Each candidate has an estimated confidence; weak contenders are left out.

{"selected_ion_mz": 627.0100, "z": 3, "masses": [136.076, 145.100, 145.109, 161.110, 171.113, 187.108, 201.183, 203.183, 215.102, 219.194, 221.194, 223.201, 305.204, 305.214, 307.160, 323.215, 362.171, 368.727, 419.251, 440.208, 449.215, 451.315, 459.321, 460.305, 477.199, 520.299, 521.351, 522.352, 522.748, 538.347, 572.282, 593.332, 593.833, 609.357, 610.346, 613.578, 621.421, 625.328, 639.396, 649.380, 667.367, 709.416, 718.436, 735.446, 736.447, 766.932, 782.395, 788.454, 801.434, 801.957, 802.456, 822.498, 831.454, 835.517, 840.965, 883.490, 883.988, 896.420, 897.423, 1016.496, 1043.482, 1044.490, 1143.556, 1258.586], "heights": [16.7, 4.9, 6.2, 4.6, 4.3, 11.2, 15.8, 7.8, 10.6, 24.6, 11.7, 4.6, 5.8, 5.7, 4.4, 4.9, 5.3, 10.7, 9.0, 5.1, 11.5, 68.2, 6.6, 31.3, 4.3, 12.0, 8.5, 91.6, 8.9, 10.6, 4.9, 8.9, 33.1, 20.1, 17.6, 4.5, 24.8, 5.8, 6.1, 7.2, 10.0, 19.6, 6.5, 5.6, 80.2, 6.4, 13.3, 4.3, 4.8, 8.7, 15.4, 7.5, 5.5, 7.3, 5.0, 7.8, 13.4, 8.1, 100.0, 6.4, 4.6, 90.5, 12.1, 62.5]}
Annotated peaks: 171.113 = internal VA | 187.108 = internal VD-CO | 215.102 = internal VD | 305.214 = intact tag | 362.171 = internal DFV | 368.727 = y4 2+ | 419.251 = b1 | 451.315 = y1 | 477.199 = internal DDFV | 520.299 = b2 | 522.352 = y2 | 621.421 = y3 | 667.367 = b3 | 718.436 = y4-H2O | 736.447 = y4 | 782.395 = b4 | 835.517 = y5 | 897.423 = b5 | 1016.496 = a6 | 1044.490 = b6 | 1143.556 = b7 | 1258.586 = b8
Proposed peptides:
* (itraq8)-NTFDDFVDVAK(itraq8)	0.99
Modified residues: an iTRAQ 8-plex tag on the N-terminus and an iTRAQ 8-plex tag on K11
Molecular formula: C71[13C]14H131N19[15N]2O26
Monoisotopic mass: 1877.9985 Da
Precursor mass error: +5.2 ppm
Matched intensity: 61%
Cleavages seen: 10 of 10

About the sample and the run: The sample material stems from Phaeodactylum tricornutum. Sample conditions: material: cells; fraction: fraction 3. Data acquired on LTQ Orbitrap Velos.